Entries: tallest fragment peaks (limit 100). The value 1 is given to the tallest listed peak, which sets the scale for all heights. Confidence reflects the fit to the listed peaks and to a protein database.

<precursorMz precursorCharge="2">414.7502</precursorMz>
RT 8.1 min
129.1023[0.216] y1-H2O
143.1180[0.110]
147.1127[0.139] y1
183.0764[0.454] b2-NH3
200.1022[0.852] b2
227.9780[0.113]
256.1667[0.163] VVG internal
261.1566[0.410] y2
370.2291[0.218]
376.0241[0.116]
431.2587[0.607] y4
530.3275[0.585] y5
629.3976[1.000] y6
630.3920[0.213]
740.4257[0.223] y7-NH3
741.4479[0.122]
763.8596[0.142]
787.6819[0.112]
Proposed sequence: AQVVGINK
Est. probability: 99%
PTMs: none
Elemental formula: C36H65N11O11
Precursor error: -0.8 ppm
Bonds covered: 5 of 7
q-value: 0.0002
Taxon: Eubacterium maltosivorans
Residues whose order the peaks leave open: A1-Q2, G5-I6

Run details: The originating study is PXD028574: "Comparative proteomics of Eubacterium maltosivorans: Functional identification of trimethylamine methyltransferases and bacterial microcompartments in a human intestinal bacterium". Organism: Eubacterium maltosivorans. Conditions of this sample: material: cells; medium: basal medium with 2.5 g/L peptone and 2.5 g/L yeast extract; time: late exponential phase. The peptides come from proteins digested with trypsin. How were the spectra acquired? On Orbitrap Exploris 480, using HCD.